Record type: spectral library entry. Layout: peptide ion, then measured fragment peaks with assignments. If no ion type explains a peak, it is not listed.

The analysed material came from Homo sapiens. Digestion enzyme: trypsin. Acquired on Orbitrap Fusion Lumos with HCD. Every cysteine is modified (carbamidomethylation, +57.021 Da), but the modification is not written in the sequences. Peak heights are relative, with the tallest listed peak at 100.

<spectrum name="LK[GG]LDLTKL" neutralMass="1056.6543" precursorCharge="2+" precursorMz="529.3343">
<m_z>230.150 260.197 356.230 361.245 443.250 469.312 472.795 474.324 520.821 571.352 584.342 589.355 684.423 697.424 702.441 780.463 798.472 927.552 944.583</m_z>
<rel>33 64 29 26 19 21 41 17 10 15 29 38 14 18 100 20 59 10 36</rel>
<label>"int TK" "y2+" "b2+" "y3+" "int LDLT" "b3+" "y7++" "y4+" "precursor-NH3++" "y5-H2O+" "b4+" "y5+" "y6-H2O+" "b5+" "y6+" "b6-H2O+" "b6+" "y7-NH3+" "y7+"</label>
</spectrum>
Estimated confidence: 99%

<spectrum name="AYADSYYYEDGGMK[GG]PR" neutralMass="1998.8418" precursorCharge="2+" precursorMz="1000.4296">
<m_z>207.112 235.108 272.172 306.142 414.166 508.207 514.314 759.393 874.419 1003.465 1166.527 1329.589 1492.653 1493.655</m_z>
<rel>30 19 21 9 13 12 15 46 28 55 100 97 28 30</rel>
<label>"a2+" "b2+" "y2+" "b3+" "int SYY" "b5+" "y3+" "y6+" "y7+" "y8+" "y9+" "y10+" "y11+" "y11+ isotope"</label>
</spectrum>
Estimated confidence: 99%

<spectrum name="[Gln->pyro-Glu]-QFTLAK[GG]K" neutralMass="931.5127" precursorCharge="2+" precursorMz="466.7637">
<m_z>120.080 129.102 147.112 187.144 215.137 231.112 259.108 314.182 342.143 360.155 389.250 455.228 460.288 573.372 674.416</m_z>
<rel>14 10 11 31 10 30 12 11 9 40 34 9 100 35 18</rel>
<label>"immonium F" "y1-H2O+" "y1+" "int TL-CO" "int TL" "a2+" "b2+" "int AK[GG]" "b3-H2O+" "b3+" "y2+" "b4-H2O+" "y3+" "y4+" "y5+"</label>
</spectrum>
Estimated confidence: 98%